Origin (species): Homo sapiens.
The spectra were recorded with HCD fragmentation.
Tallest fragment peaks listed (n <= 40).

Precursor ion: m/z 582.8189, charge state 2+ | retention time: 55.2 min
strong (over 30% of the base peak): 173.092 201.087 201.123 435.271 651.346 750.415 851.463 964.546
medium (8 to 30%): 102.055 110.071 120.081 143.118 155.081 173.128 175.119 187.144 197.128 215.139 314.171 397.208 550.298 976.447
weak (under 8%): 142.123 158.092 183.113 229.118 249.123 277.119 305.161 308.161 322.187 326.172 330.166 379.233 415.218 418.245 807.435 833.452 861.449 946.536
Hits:
1. AELTVTDLFR	99%
PTMs: none; Error: +4.0 ppm; Share of listed intensity explained: 90%; Bond coverage: 8 of 9; Protein: Lysophosphatidylcholine acyltransferase 1 (LPCAT1, Q8NF37); Protein positions: 452-461; Precursor neutral mass: 1163.623 Da; Order not fixed by the main ion series: A1-E2
Fragment assignments: 102.06 imm E, 120.08 imm F, 158.09 y1-NH3+, 173.09 a2+, 173.13 internal TV-CO, 175.12 y1+, 183.11 internal TV-H2O, 187.14 internal LT-CO, 197.13 internal LT-H2O, 201.09 b2+, 201.12 internal TV, 215.14 internal LT, 229.12 internal DL, 305.16 y2-NH3+, 314.17 b3+, 322.19 y2+, 330.17 internal TDL, 397.21 b4-H2O+, 415.22 b4+, 418.25 y3-NH3+, 435.27 y3+, 550.30 y4+, 651.35 y5+, 750.42 y6+, 833.45 y7-H2O+, 851.46 y7+, 946.54 y8-H2O+, 964.55 y8+